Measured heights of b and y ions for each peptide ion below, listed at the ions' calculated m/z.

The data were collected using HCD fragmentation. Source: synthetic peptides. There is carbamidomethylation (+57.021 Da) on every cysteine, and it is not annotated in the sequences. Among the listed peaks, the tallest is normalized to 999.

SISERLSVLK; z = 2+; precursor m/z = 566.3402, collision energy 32
147.113 -> 871 <y1>, 201.123 -> 269 <b2>, 260.197 -> 516 <y2>,
288.155 -> 29 <b3>, 343.695 -> 7 <b6²⁺>, 358.245 -> 20 <y6²⁺>,
359.265 -> 59 <y3>, 387.211 -> 61 <b7²⁺>, 417.198 -> 6 <b4>,
436.745 -> 27 <b8²⁺>, 446.297 -> 47 <y4>, 466.282 -> 171 <y8²⁺>,
493.287 -> 8 <b9²⁺>, 522.824 -> 83 <y9²⁺>, 559.381 -> 31 <y5>,
573.299 -> 116 <b5>, 686.383 -> 48 <b6>, 715.482 -> 50 <y6>,
773.415 -> 263 <b7>, 872.484 -> 999 <b8>, 931.557 -> 619 <y8>,
985.568 -> 707 <b9>, 1044.641 -> 5 <y9>

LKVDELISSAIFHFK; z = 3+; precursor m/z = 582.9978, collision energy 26
147.113 -> 123 <y1>, 242.186 -> 198 <b2>, 294.181 -> 157 <y2>,
381.719 -> 119 <y6²⁺>, 425.235 -> 189 <y7²⁺>, 431.240 -> 134 <y3>,
468.751 -> 321 <y8²⁺>, 525.293 -> 79 <y9²⁺>, 578.309 -> 414 <y4>,
585.324 -> 205 <b5>, 691.393 -> 478 <y5>, 698.408 -> 889 <b6>,
703.869 -> 75 <y12²⁺>, 753.404 -> 723 <y13²⁺>, 762.430 -> 298 <y6>,
811.492 -> 275 <b7>, 817.451 -> 104 <y14²⁺>, 849.462 -> 314 <y7>,
936.494 -> 999 <y8>, 1056.594 -> 109 <b10>

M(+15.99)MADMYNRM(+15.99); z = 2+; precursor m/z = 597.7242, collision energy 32
166.053 -> 423 <y1>, 279.083 -> 634 <b2>, 322.154 -> 69 <y2>,
350.120 -> 350 <b3>, 436.197 -> 224 <y3>, 465.147 -> 131 <b4>,
599.261 -> 549 <y4>, 730.301 -> 408 <y5>, 845.328 -> 731 <y6>,
916.365 -> 999 <y7>, 1047.406 -> 119 <y8>

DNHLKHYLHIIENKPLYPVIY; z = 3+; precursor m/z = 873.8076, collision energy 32
182.081 -> 345 <y1>, 295.165 -> 619 <y2>, 367.136 -> 619 <b3>,
480.220 -> 314 <b4>, 491.286 -> 383 <y4>, 511.264 -> 111 <b8²⁺>,
579.794 -> 999 <b9²⁺>, 608.315 -> 106 <b5>, 618.337 -> 123 <y10²⁺>,
636.336 -> 844 <b10²⁺>, 654.350 -> 84 <y5>, 692.878 -> 270 <b11²⁺>,
745.374 -> 136 <b6>, 757.399 -> 204 <b12²⁺>, 814.421 -> 275 <b13²⁺>,
864.487 -> 100 <y7>, 878.468 -> 254 <b14²⁺>, 908.437 -> 141 <b7>,
983.536 -> 165 <b16²⁺>, 1021.521 -> 204 <b8>, 1065.068 -> 424 <b17²⁺>,
1158.580 -> 124 <b9>, 1163.129 -> 210 <b19²⁺>

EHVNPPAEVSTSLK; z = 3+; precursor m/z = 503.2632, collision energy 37
147.113 -> 254 <y1>, 260.197 -> 142 <y2>, 267.109 -> 366 <b2>,
289.140 -> 54 <b5²⁺>, 337.666 -> 58 <b6²⁺>, 347.229 -> 213 <y3>,
366.177 -> 304 <b3>, 448.277 -> 188 <y4>, 466.258 -> 45 <y9²⁺>,
480.220 -> 999 <b4>, 514.785 -> 42 <y10²⁺>, 535.309 -> 593 <y5>,
577.273 -> 423 <b5>, 581.280 -> 20 <b11²⁺>, 634.377 -> 303 <y6>,
745.363 -> 152 <b7>, 763.420 -> 266 <y7>, 834.457 -> 236 <y8>,
874.405 -> 96 <b8>, 931.509 -> 101 <y9>

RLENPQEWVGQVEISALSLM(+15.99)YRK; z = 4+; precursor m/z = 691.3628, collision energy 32
147.113 -> 44 <y1>, 270.192 -> 25 <b2>, 303.214 -> 22 <y2>,
305.669 -> 211 <b5²⁺>, 369.698 -> 111 <b6²⁺>, 399.235 -> 151 <b3>,
407.218 -> 19 <y6²⁺>, 434.220 -> 204 <b7²⁺>, 463.760 -> 13 <y7²⁺>,
466.277 -> 60 <y3>, 499.279 -> 39 <y8²⁺>, 513.278 -> 999 <b4>,
527.259 -> 185 <b8²⁺>, 542.795 -> 63 <y9²⁺>, 576.793 -> 85 <b9²⁺>,
599.337 -> 86 <y10²⁺>, 605.304 -> 23 <b10²⁺>, 610.331 -> 41 <b5>,
613.313 -> 68 <y4>, 663.858 -> 163 <y11²⁺>, 669.333 -> 21 <b11²⁺>,
713.392 -> 195 <y12²⁺>, 718.868 -> 10 <b12²⁺>, 726.397 -> 61 <y5>,
738.389 -> 276 <b6>, 750.724 -> 20 <y19³⁺>, 777.421 -> 55 <y13²⁺>,
805.932 -> 888 <y14²⁺>, 813.429 -> 219 <y6>, 855.466 -> 287 <y15²⁺>,
867.432 -> 754 <b7>, 869.448 -> 43 <y22³⁺>, 926.513 -> 129 <y7>,
948.506 -> 157 <y16²⁺>, 997.550 -> 114 <y8>, 1013.027 -> 118 <y17²⁺>,
1053.511 -> 217 <b8>, 1084.582 -> 308 <y9>, 1125.583 -> 10 <y19²⁺>,
1152.580 -> 33 <b9>, 1197.666 -> 125 <y10>, 1209.601 -> 14 <b10>,
1326.709 -> 108 <y11>, 1337.660 -> 13 <b11>, 1425.777 -> 51 <y12>,
1610.857 -> 18 <y14>

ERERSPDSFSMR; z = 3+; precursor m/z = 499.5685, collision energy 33
175.119 -> 548 <y1>, 197.099 -> 19 <y3²⁺>, 286.151 -> 271 <b2>,
306.159 -> 54 <y2>, 314.150 -> 29 <y5²⁺>, 329.667 -> 104 <b5²⁺>,
393.191 -> 364 <y3>, 415.194 -> 51 <b3>, 420.189 -> 70 <y7²⁺>,
435.707 -> 999 <b7²⁺>, 479.223 -> 91 <b8²⁺>, 540.260 -> 180 <y4>,
541.756 -> 72 <y9²⁺>, 552.757 -> 80 <b9²⁺>, 596.273 -> 438 <b10²⁺>,
606.277 -> 221 <y10²⁺>, 627.292 -> 877 <y5>, 661.793 -> 173 <b11²⁺>,
684.328 -> 189 <y11²⁺>, 742.319 -> 143 <y6>, 755.379 -> 28 <b6>,
839.372 -> 169 <y7>, 870.406 -> 36 <b7>, 926.404 -> 54 <y8>

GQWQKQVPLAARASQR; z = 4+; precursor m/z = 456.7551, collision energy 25
175.119 -> 15 <y1>, 186.087 -> 33 <b2>, 314.664 -> 4 <b5²⁺>,
323.858 -> 181 <y9³⁺>, 344.696 -> 2 <y6²⁺>, 356.881 -> 2 <y10³⁺>,
372.167 -> 7 <b3>, 378.693 -> 49 <b6²⁺>, 380.215 -> 37 <y7²⁺>,
399.567 -> 2 <y11³⁺>, 428.227 -> 33 <b7²⁺>, 436.757 -> 57 <y8²⁺>,
442.265 -> 12 <y12³⁺>, 485.283 -> 999 <y9²⁺>, 500.225 -> 8 <b4>,
534.817 -> 28 <y10²⁺>, 546.978 -> 117 <y14³⁺>, 598.847 -> 19 <y11²⁺>,
628.320 -> 14 <b5>, 662.894 -> 10 <y12²⁺>, 726.923 -> 2 <y13²⁺>,
756.379 -> 57 <b6>, 855.447 -> 18 <b7>

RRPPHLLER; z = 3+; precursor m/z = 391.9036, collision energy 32
157.108 -> 82 <b2²⁺>, 175.119 -> 999 <y1>, 254.161 -> 228 <b4²⁺>,
304.162 -> 101 <y2>, 313.210 -> 58 <b2>, 322.691 -> 212 <b5²⁺>,
334.198 -> 76 <y5²⁺>, 379.233 -> 284 <b6²⁺>, 382.724 -> 105 <y6²⁺>,
417.246 -> 500 <y3>, 431.251 -> 149 <y7²⁺>, 435.775 -> 189 <b7²⁺>,
500.296 -> 318 <b8²⁺>, 509.301 -> 248 <y8²⁺>, 530.330 -> 754 <y4>,
667.389 -> 201 <y5>, 764.441 -> 83 <y6>, 861.494 -> 158 <y7>

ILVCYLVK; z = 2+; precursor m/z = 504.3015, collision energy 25
147.113 -> 28 <y1>, 227.175 -> 349 <b2>, 246.181 -> 24 <y2>,
326.244 -> 20 <b3>, 359.265 -> 14 <y3>, 391.217 -> 55 <y6²⁺>,
447.760 -> 41 <y7²⁺>, 486.274 -> 4 <b4>, 522.329 -> 32 <y4>,
649.338 -> 16 <b5>, 682.359 -> 215 <y5>, 762.422 -> 11 <b6>,
781.428 -> 999 <y6>, 861.490 -> 5 <b7>, 894.512 -> 270 <y7>

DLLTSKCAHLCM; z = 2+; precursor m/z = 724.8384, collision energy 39
150.058 -> 194 <y1>, 229.118 -> 999 <b2>, 310.089 -> 539 <y2>,
342.202 -> 137 <b3>, 423.173 -> 50 <y3>, 443.250 -> 71 <b4>,
460.201 -> 20 <y7²⁺>, 503.717 -> 27 <y8²⁺>, 513.755 -> 58 <b9²⁺>,
554.241 -> 38 <y9²⁺>, 560.232 -> 254 <y4>, 570.298 -> 16 <b10²⁺>,
610.783 -> 17 <y10²⁺>, 631.269 -> 79 <y5>, 791.300 -> 115 <y6>,
818.408 -> 30 <b7>, 889.445 -> 120 <b8>, 919.395 -> 61 <y7>,
1006.427 -> 108 <y8>, 1026.504 -> 34 <b9>, 1107.474 -> 120 <y9>,
1220.558 -> 28 <y10>